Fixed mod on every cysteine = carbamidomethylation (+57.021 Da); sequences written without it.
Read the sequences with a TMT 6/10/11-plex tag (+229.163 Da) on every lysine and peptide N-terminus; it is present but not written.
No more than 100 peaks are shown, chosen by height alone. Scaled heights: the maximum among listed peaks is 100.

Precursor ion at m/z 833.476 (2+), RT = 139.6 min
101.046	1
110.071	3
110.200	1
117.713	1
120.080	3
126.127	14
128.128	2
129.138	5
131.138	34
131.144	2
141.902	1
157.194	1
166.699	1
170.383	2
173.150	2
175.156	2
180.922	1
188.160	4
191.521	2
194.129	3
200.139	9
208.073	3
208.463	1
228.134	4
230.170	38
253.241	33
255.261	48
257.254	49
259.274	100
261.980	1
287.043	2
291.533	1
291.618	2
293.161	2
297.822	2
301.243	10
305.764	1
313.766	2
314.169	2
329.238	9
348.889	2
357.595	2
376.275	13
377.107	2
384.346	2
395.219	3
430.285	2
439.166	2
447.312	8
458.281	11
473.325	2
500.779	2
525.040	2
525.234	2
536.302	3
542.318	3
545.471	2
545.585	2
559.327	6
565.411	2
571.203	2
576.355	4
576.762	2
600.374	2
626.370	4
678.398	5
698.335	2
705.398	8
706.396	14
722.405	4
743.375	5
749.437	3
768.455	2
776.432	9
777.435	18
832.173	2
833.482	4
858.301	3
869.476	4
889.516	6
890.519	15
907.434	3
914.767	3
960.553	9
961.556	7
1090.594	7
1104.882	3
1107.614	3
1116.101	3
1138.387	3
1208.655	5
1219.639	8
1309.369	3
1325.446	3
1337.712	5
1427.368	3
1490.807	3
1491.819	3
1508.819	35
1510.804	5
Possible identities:
* VETFALAEEAK (near certain)
PTMs: only the fixed ones | Formula: C70[13C]8H126N14[15N]2O23 | Matched intensity: 40% | Cleavages seen: 10 of 10 | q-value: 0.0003 | Measured neutral mass: 1664.937 Da | Residues the ladder does not order: none
Assignments: imm F 120.080, reporter 126.127, reporter 128.128, reporter 129.138, reporter 131.138, reporter 131.144, tag ion 230.170, a1 301.243, int LAE 314.169, b1 329.238, y1 376.275, a2 430.285, y2 447.312, b2 458.281, b3 559.327, y3 576.355, a4 678.398, y4 705.398, b4 706.396, a5 749.437, y5 776.432, b5 777.435, y6 889.516, b6 890.519, y7 960.553, y7 13C 961.556, b8 1090.594, y8 1107.614, b9 1219.639, y10 1337.712

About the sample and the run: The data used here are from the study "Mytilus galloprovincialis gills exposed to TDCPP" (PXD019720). The sample comes from Mytilus galloprovincialis. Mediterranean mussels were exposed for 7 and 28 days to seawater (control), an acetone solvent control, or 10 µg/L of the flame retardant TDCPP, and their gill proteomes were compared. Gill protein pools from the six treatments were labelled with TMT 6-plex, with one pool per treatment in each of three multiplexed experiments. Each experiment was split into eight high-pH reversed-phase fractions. Recorded for this sample: run type: fraction series; material: gills; mixed conditions: control, solvent control (acetone) and TDCPP 10 µg/L at 7 and 28 days; extract: high pH reversed-phase peptide fraction; fraction: fraction 4. Proteins were cut into peptides with trypsin. Instrument | LTQ Orbitrap Elite.